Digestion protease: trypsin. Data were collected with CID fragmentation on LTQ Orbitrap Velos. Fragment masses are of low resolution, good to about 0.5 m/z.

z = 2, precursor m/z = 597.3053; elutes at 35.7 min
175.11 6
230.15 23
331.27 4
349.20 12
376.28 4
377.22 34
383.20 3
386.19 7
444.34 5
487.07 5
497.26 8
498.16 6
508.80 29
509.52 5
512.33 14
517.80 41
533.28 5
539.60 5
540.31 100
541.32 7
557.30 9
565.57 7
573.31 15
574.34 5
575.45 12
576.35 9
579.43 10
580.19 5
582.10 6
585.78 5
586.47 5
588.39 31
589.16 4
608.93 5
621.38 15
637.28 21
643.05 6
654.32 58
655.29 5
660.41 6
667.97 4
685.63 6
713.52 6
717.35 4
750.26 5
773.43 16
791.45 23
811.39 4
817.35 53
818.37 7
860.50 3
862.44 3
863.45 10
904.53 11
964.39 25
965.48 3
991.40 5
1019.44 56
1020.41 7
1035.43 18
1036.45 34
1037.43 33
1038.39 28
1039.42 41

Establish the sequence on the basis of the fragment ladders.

At charge 2+, a precursor m/z of 597.3053 gives a neutral mass of 1192.596 Da.

y series, C-terminal residue first, counted from water plus a proton (19.018):
y1 175.11: +156.09 = R
y? 557.30: +382.19 = an unread stretch
y? 654.32: +97.02 = P
y? 817.35: +163.03 = Y
MH+ minus the last y ion: 376.25 = F with the terminal +229.16

Start at 1.007 (a proton) and follow the b series from the N-terminus:
b1 377.22: +376.21 = F with the terminal +229.16
b2 540.31: +163.09 = Y
b? 791.45: +251.14 = a gap (could be H + N, in either order)
b? 1019.44: +227.99 = C(+125.05)
Delta (MH+ - H2O - last b): 156.15 = R

Joining the ladders at b 791.45 and y 557.30: 154.14 = a gap (could be G + P, in either order)

So far the sequence reads (+229.16)-FYP[gap 154.14]C(+125.05)R, with masses in place of the unread parts.

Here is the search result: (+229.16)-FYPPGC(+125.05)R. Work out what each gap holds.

Gap 154.14 -> PG (154.074)
Peptide mass: 1192.590 Da (calculated).

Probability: 0.95
Peak assignments: y1 175.11, y4 557.30, y5 654.32, y6 817.35, b1 377.22, b2 540.31, b5 791.45, b6 1019.44, y2-NH3 386.19, b5-H2O 773.43, a1 349.20, a2 512.33, b3 or y5-NH3 637.28, p-H2O++ 588.39, b2 isotope 541.32, y5 isotope 655.29, y6 isotope 818.37, b6 isotope 1020.41